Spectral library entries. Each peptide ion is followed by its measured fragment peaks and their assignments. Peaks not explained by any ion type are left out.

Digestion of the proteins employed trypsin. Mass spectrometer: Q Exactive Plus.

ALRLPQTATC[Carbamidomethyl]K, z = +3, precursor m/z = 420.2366
129.103 0.329 y(1)-H2O
130.086 0.115 y(1)-NH3
133.043 0.216 imm C(cam)
145.097 0.078 int. TA-CO
147.113 0.355 y(1)
157.134 0.656 a(2)
173.092 0.075 int. TA
185.128 0.365 b(2)
226.118 0.211 int. PQ
234.090 0.060 int. TC[Carbamidomethyl]-CO
262.086 0.104 int. TC[Carbamidomethyl]
276.188 0.101 b(5)++
289.134 0.068 y(2)-H2O
290.117 0.063 y(2)-NH3
307.143 0.627 y(2)
341.229 0.563 b(3)
408.192 0.539 y(3)
426.317 0.317 a(4)
454.313 1.000 b(4)
461.213 0.080 y(4)-H2O
479.228 0.441 y(4)
495.302 0.283 int. RLPQ
529.273 0.088 y(9)-NH3++
562.262 0.065 y(5)-H2O
580.278 0.565 y(5)
679.423 0.213 b(6)
691.305 0.112 y(6)-NH3
Conf.: firm, 99%

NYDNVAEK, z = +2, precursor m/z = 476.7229
72.081 0.640 imm V
84.045 0.333 imm E-H2O
84.081 0.850 imm K-NH3
87.056 0.361 a(1)
88.040 0.914 imm D
102.055 0.202 imm E
129.103 0.799 y(1)-H2O
130.086 0.380 y(1)-NH3
136.076 1.000 imm Y
147.113 0.586 y(1)
250.119 0.884 a(2)
258.146 0.248 y(2)-H2O
276.156 0.273 y(2)
278.113 0.072 b(2)
285.155 0.038 int. NVA
329.147 0.216 int. DNV
347.193 0.443 y(3)
400.183 0.048 int. DNVA
446.261 0.129 y(4)
543.272 0.061 y(5)-NH3
560.305 0.339 y(5)
675.332 0.643 y(6)
838.395 0.121 y(7)
Conf.: firm, 99%